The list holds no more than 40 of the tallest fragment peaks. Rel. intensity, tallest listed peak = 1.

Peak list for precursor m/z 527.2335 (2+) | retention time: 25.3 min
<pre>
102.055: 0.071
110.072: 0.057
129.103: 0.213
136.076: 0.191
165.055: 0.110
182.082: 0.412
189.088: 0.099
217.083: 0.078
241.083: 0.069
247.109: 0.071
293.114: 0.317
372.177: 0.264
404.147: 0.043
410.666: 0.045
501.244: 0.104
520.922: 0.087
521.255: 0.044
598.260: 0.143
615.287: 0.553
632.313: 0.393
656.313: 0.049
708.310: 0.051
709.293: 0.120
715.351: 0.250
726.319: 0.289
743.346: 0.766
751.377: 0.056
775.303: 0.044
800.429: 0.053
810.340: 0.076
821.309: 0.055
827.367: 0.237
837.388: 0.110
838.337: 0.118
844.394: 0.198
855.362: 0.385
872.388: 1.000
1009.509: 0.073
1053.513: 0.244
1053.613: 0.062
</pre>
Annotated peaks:
E immonium	102.055
Y immonium	136.076
y1	182.082
a2	189.088
b2	217.083
y2-H2O	293.114
b6^2	372.177
b4	501.244
b5-NH3	598.260
b5	615.287
a6	715.351
b6-NH3	726.319
b6	743.346
y6	837.388
a7	844.394
b7-NH3	855.362
b7	872.388
Assignment: SERQNQEY, 99%
Mods: none | Backbone bonds with an ion: 5 of 7 | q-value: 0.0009 | Protein match: Keratin, type I cytoskeletal 19 (KRT19, P08727) | Residues the ladder does not order: S1-E2, R3-Q4

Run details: The biological source of the sample is Homo sapiens. The peptides were analyzed without enzymatic digestion. The spectra were recorded on Orbitrap Fusion Lumos.